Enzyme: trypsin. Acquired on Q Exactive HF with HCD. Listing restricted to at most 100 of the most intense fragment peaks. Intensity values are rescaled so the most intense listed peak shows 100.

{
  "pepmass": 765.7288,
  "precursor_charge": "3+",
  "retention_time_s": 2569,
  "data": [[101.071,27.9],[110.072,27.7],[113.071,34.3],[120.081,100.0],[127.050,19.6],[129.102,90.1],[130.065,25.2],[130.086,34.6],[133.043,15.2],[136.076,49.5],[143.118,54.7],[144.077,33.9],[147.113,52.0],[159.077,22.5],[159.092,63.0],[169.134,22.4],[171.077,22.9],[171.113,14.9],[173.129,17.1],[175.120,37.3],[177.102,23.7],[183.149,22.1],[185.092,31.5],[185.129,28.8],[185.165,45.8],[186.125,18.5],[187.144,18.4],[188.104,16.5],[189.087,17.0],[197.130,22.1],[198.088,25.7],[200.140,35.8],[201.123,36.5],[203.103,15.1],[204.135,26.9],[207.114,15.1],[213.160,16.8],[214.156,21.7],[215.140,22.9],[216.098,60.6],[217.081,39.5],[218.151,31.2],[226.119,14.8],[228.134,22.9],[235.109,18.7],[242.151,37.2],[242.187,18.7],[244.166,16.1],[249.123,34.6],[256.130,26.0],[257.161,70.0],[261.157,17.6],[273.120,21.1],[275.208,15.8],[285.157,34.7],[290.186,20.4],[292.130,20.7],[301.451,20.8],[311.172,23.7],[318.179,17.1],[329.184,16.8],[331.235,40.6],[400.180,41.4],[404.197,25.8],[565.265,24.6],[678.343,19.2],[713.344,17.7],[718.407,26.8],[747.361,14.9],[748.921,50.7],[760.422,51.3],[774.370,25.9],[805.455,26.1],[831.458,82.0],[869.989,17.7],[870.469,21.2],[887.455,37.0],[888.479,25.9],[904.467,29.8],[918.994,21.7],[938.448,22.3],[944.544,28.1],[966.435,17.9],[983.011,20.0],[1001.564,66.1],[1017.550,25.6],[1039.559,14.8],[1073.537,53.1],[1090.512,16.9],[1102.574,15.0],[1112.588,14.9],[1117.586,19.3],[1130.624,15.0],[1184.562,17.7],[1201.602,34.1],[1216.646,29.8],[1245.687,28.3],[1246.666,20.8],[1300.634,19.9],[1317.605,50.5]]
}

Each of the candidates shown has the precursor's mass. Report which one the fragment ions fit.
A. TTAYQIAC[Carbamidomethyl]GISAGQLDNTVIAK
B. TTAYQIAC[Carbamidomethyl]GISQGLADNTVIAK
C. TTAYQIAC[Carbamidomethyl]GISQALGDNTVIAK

Pick B, TTAYQIAC[Carbamidomethyl]GISQGLADNTVIAK.

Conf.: 99%
Explained peaks: 101.07 is imm. Q; 129.10 is y1-H2O; 130.09 is y1-NH3; 133.04 is imm. C(cam); 136.08 is imm. Y; 147.11 is y1; 185.09 is b2-H2O; 200.14 is y2-H2O; 201.12 is y2-NH3; 203.10 is b2; 218.15 is y2; 242.15 is int GLA; 256.13 is b3-H2O; 273.12 is int SQG; 311.17 is int ISQ-H2O; 329.18 is int ISQ; 331.24 is y3; 565.27 is b5; 678.34 is b6; 760.42 is y7; 831.46 is y8; 938.45 is a9; 944.54 is y9; 966.44 is b9; 1001.56 is y10; 1112.59 is y11-NH3; 1216.65 is y12